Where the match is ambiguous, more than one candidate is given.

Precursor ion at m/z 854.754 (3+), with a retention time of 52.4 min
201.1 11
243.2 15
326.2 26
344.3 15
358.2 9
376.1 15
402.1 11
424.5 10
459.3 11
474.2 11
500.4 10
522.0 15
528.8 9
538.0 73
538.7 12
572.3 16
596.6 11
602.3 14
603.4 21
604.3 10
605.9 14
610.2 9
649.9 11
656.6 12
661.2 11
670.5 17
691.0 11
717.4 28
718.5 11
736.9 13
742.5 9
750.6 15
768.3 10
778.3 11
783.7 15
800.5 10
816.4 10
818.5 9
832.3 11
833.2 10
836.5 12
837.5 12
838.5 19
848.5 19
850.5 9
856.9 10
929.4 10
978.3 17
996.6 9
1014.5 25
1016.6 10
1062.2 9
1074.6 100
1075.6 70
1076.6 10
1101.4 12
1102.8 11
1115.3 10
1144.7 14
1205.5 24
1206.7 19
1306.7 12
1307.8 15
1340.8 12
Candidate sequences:
1. ELTPDLVIM[Oxidation]DITMPEMDGVTAVR | good, 90%
Modified residues: oxidation on M9
Formula: C109H184N26O38S3
Calculated monoisotopic mass: 2561.2427 Da
Intensity explained: 46%
Cleavages seen: 8 of 22
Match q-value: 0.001
From protein: Stage 0 sporulation protein A homolog (Ccel_2037, B8I3P0)
Location: 45-67
Organism: Ruminiclostridium cellulolyticum
Precursor neutral mass: 2561.240 Da
Order taken from the database: E1-L2, P4-I11, P14-E15, G18-R23
Identified fragments: {"y10": 1074.6, "y10^2+": 538.0, "y10 13C": 1075.6, "y7": 717.4, "b3-H2O": 326.2, "y11": 1205.5, "y11^2+": 603.4, "y11 13C": 1206.7, "y8": 848.5, "b12-H2O^2+": 670.5, "b3": 344.3, "b2": 243.2, "y6": 602.3, "y12": 1306.7, "y7 13C": 718.5, "b7 or y14^2+": 768.3}

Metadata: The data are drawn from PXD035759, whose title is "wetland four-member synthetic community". A four-species synthetic wetland community (cellulolytic fermenter, sulfate reducer, hydrogenotrophic and acetoclastic methanogens) was grown on cellulose for 7 days, with or without daily sulfate addition, to study cross-feeding and the response to sulfate intrusion. Recorded for this sample: organism: Ruminiclostridium cellulolyticum + Desulfovibrio vulgaris + Methanospirillum hungatei + Methanosaeta concilii; strain: H10 + Hildenborough + JF-1 + GP6; material: cells (quad-culture cell pellet); medium: modified VM medium with 10 g/L cellulose. Enzyme used for proteolysis: trypsin. Instrument: LTQ Orbitrap Elite, HCD. Fragment tolerance: 0.5 m/z.